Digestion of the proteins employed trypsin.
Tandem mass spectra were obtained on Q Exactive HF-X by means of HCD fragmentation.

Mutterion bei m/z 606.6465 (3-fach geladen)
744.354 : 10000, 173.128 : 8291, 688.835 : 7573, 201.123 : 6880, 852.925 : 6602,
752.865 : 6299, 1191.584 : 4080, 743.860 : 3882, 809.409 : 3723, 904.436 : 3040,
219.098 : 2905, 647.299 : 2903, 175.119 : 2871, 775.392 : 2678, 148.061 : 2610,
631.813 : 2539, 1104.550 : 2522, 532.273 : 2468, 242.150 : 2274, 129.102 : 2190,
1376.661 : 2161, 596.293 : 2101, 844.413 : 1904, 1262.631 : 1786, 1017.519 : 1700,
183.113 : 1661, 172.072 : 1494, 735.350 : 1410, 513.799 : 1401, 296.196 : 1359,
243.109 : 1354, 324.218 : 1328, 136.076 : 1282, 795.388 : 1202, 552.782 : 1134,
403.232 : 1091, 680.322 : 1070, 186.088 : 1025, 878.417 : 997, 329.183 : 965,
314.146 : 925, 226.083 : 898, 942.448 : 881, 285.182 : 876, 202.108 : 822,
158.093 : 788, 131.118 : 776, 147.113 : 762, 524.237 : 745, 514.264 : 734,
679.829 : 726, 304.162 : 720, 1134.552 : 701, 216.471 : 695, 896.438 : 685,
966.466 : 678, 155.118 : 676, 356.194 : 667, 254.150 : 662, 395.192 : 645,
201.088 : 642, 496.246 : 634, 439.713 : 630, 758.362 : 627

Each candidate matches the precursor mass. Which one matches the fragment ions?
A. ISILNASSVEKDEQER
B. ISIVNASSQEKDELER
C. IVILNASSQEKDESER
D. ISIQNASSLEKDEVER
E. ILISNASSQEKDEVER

The answer is D. Matched b and y ions: 6 for A, 6 for B, 3 for C, 20 for D and 8 for E.

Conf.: 99%
Matched peaks:
744.354: y13-NH3 2+
173.128: a2
688.835: y12 2+
201.123: b2
852.925: y15 2+
752.865: y13 2+
1191.584: y10
743.860: y13-H2O 2+
809.409: y14 2+
904.436: y7
647.299: y5
175.119: y1
775.392: y6
631.813: y11 2+
1104.550: y9
532.273: y4
242.150: int IQ
1376.661: y12
596.293: y10 2+
844.413: y15-NH3 2+
1262.631: y11
1017.519: y8
183.113: b2-H2O
296.196: b3-H2O
243.109: int QN
552.782: y9 2+
403.232: y3
680.322: y12-NH3 2+
186.088: int NA
329.183: int SIQ
314.146: int QNA
158.093: y1-NH3
514.264: y4-H2O
679.829: y12-H2O 2+
304.162: y2
356.194: int IQN
758.362: y6-NH3